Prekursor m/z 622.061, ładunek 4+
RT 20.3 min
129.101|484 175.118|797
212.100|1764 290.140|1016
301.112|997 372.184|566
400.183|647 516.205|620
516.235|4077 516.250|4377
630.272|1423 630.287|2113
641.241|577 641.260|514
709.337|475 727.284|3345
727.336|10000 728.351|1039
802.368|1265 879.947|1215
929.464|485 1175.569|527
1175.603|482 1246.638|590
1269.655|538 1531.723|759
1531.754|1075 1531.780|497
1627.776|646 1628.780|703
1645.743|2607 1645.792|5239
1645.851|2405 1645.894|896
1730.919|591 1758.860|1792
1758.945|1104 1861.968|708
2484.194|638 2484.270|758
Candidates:
1) GAGDVAFVKHSTVFDNLPNPEDR, 0.90
Formula: C109H165N31O36; Calculated monoisotopic mass: 2484.2034 Da; Bonds covered: 10 of 22; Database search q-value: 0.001; Protein match: Serotransferrin (TF, Q29443); Residues: 221-243; Taxon: Bos taurus; Residues whose order the peaks leave open: G1-D4, A6-V13, F14-D15, P20-E21
Peak labels:
727.336  y6
1645.792  b16
516.235  y4
630.287  y5
1758.860  b17
212.100  int. PN
879.947  b17++
1531.754  b15
728.351  y6 M+1
290.140  y2
301.112  b4
175.118  y1
1628.780  b16-NH3
400.183  b5
1627.776  b16-H2O
372.184  a5
1269.655  b13
709.337  y6-H2O

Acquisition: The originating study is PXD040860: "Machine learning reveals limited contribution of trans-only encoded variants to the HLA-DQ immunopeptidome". Organism of origin: Homo sapiens. Conditions of this sample: run type: fraction series; strain: IHW09060; material: HLA-homozygous B lymphoblastoid cells; medium: RPMI with 15% fetal bovine serum and sodium pyruvate; extract: HLA-DQ-bound peptides (SPVL3 antibody affinity eluate); fraction: RP-HPLC fraction 22. Protease treatment was omitted before the peptides were measured. Instrument for these spectra: TripleTOF 5600.